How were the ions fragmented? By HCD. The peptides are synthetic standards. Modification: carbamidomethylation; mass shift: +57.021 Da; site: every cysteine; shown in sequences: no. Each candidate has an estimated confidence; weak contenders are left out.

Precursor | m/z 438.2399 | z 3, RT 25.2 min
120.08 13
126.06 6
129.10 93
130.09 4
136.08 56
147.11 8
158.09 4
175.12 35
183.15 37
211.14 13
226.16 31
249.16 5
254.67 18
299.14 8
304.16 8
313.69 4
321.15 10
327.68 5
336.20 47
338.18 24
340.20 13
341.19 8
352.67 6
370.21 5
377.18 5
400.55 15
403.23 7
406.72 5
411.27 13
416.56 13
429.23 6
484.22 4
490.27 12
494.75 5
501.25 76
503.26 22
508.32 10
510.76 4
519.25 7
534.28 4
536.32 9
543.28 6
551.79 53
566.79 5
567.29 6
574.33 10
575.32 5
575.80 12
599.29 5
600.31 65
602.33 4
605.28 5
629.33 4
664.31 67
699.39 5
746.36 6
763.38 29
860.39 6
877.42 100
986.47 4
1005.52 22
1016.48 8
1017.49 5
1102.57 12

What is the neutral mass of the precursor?
M = (m/z − 1.00728) × 3 = 1311.698 Da.

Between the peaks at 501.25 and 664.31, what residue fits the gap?
Observed difference: 163.06. Matching residue: tyrosine (Y). Residue mass: 163.06.

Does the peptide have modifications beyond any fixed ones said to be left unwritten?
No modification to report.

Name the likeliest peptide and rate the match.
LPPKNVYYYR
P(correct): 0.99

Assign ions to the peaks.
y1: 175.12
y2: 338.18
y3: 501.25
y4: 664.31
y5: 763.38
y6: 877.42
y7: 1005.52
y7 2+: 503.26
y8: 1102.57
y8 2+: 551.79
y9 2+: 600.31
y9 3+: 400.55
b2: 211.14
y1-NH3: 158.09
y2-NH3: 321.15
y3-NH3: 484.22
y6-NH3: 860.39
y7-NH3 2+: 494.75
y8-NH3 2+: 543.28
a2: 183.15
internal PK: 226.16
internal PKN: 340.20
internal NVY: 377.18
internal PPKNV: 536.32
internal PPKNVY: 699.39
Imm-Y: 136.08